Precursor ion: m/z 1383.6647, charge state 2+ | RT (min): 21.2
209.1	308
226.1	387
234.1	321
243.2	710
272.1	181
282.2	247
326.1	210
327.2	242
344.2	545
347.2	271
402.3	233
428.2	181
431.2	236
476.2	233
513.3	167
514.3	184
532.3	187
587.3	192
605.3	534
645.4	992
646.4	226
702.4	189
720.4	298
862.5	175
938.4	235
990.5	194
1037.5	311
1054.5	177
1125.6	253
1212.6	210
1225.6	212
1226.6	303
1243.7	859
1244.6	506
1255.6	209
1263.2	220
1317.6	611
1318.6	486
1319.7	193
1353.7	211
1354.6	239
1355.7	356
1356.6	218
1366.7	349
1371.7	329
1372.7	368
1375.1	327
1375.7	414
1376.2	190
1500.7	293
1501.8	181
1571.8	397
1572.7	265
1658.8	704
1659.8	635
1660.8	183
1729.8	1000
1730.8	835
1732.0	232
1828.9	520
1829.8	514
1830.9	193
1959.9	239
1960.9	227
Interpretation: NKTSTTSSMVASAEQPRGNVDEELSK (confidence 99%)
PTMs: none
Monoisotopic mass: 2765.3138 Da
Bond coverage: 17 of 25
Organism: Homo sapiens
Observed mass: 2765.315 Da
Order not fixed by the main ion series: N1-K2, T6-S8, P16-R17, G18-D21, S25-K26
Assigned peaks: 226.1: b2-NH3; 234.1: y2; 243.2: b2; 326.1: b3-H2O; 327.2: b3-NH3; 344.2: b3; 347.2: y3; 431.2: b4; 476.2: y4; 514.3: b5-H2O; 532.3: b5; 587.3: y5-H2O; 605.3: y5; 702.4: b7-H2O or y6-H2O; 720.4: y6 or b7; 938.4: b9; 990.5: y9; 1037.5: b10; 1225.6: y11-H2O; 1226.6: y11-NH3; 1243.7: y11; 1244.6: y11 isotope; 1353.7: y12-H2O; 1354.6: y12-NH3; 1371.7: y12; 1375.1: precursor-H2O++; 1500.7: y13; 1501.8: y13 isotope; 1571.8: y14; 1572.7: y14 isotope; 1658.8: y15; 1659.8: y15 isotope; 1729.8: y16; 1730.8: y16 isotope; 1828.9: y17; 1829.8: y17 isotope; 1959.9: y18; 1960.9: y18 isotope

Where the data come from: The sample was sourced from Homo sapiens. Sample details: strain: HEK293A; material: cells; genotype: co-transfected NTD-RRP1B and CTD-PP1g split TurboID; treatment: biotin labeling; time: 4 h biotin labeling; extract: streptavidin affinity purification, on-bead digestion. The proteins had been digested by trypsin. Precursors were fragmented using HCD; instrument: LTQ Orbitrap. Low-resolution MS/MS; allow 0.5 m/z on fragment masses.